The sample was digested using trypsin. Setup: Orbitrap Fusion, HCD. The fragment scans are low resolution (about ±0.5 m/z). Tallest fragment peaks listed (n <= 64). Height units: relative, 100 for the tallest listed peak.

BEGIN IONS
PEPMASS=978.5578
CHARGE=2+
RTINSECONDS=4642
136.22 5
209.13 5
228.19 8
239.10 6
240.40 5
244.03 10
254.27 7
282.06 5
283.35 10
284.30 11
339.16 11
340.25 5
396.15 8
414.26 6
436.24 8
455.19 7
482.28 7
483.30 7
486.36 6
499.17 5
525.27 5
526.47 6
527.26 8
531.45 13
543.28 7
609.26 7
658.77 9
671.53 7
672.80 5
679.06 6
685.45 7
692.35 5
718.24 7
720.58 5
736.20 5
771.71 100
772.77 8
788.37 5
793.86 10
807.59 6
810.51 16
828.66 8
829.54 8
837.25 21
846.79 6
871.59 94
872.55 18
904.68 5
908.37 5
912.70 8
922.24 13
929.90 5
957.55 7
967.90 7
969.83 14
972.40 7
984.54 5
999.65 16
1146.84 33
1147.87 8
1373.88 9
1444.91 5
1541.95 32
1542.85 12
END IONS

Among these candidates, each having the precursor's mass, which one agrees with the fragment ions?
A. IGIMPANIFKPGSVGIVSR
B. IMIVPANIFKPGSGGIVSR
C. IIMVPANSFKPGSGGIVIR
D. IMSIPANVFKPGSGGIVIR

A (IGIMPANIFKPGSVGIVSR).

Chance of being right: 0.99
Fragment ions:
m/z 284.30: b3
m/z 436.24: y9++
m/z 531.45: y5
m/z 771.71: y15++
m/z 810.51: b8
m/z 837.25: y16++
m/z 871.59: y9
m/z 872.55: y9 iso1
m/z 922.24: y18++
m/z 957.55: b9
m/z 969.83: precursor-H2O++
m/z 999.65: y10
m/z 1146.84: y11
m/z 1147.87: y11 iso1
m/z 1373.88: y13
m/z 1444.91: y14
m/z 1541.95: y15
m/z 1542.85: y15 iso1